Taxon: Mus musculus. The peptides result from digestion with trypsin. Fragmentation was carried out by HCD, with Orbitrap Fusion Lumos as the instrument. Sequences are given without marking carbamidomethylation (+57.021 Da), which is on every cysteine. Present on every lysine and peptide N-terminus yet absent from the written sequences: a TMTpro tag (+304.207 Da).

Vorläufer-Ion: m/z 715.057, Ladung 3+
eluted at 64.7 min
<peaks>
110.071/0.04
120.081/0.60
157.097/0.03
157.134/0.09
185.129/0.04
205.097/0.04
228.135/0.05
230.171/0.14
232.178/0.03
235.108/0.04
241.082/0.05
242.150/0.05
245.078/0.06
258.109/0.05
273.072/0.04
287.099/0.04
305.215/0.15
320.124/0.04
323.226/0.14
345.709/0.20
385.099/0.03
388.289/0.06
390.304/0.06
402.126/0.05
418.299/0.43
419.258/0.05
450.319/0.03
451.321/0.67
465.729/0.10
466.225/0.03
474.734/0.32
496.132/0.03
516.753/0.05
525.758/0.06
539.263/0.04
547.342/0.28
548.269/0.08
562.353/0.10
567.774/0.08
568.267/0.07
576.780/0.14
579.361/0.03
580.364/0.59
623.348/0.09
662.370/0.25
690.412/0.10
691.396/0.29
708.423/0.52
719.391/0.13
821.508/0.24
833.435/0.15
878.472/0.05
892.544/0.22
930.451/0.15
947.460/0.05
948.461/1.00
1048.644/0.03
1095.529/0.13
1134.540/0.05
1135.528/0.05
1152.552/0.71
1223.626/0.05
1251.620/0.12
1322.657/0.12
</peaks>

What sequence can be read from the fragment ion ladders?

The uncharged mass of the precursor at m/z 715.057 (3+) is 2142.149 Da.

Here is the y series, read from the C-terminus and starting from water plus a proton (19.018):
y1 451.321: +432.303 = K(+304.21)
y2 580.364: +129.043 = E
y3 708.423: +128.059 = Q
y4 821.508: +113.085 = L/I
y5 892.544: +71.036 = A
y(n) 1048.644: +156.100 = a gap that may be R, or G + V (this step gives no order)
Subtract the last y ion from the whole peptide (MH+): 1094.51 = residues left unassigned

The b ladder begins at 1.007 (a proton) and is read from the N-terminus:
b1 418.299: +417.292 = L/I with the terminal +304.21
b2 547.342: +129.043 = E
b3 662.370: +115.028 = D
b4 719.391: +57.021 = G
b5 833.435: +114.044 = N
b6 948.461: +115.026 = D
b7 1095.529: +147.068 = F
b8 1152.552: +57.023 = G
b9 1251.620: +99.068 = V
b10 1322.657: +71.037 = A

It matches IEDGNDFGVAIQEK, which is 2142.145 Da by calculation. Note that the steps do not separate L from I.

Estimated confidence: 99%
Peak annotations:
ion	m/z
imm(F)	120.081
int(GV)	157.097
int(AI-CO)	157.134
int(AI)	185.129
int(FG)	205.097
int(GVA)	228.135
int(IQ)	242.150
int(ED)	245.078
int(QE)	258.109
int(DGN)	287.099
cleaved tag	305.215
int(DFG)	320.124
y3-H2O++	345.709
a1+	390.304
int(DGND)	402.126
b1+	418.299
y1+	451.321
b2+	547.342
y2-H2O+	562.353
y2+	580.364
b3+	662.370
y3-H2O+	690.412
y3-NH3+	691.396
y3+	708.423
b4+	719.391
y4+	821.508
b5+	833.435
y5+	892.544
b6-H2O+	930.451
b6+	948.461
y7+	1048.644
b7+	1095.529
b8-H2O+	1134.540
b8-NH3+	1135.528
b8+	1152.552
a9+	1223.626
b9+	1251.620
b10+	1322.657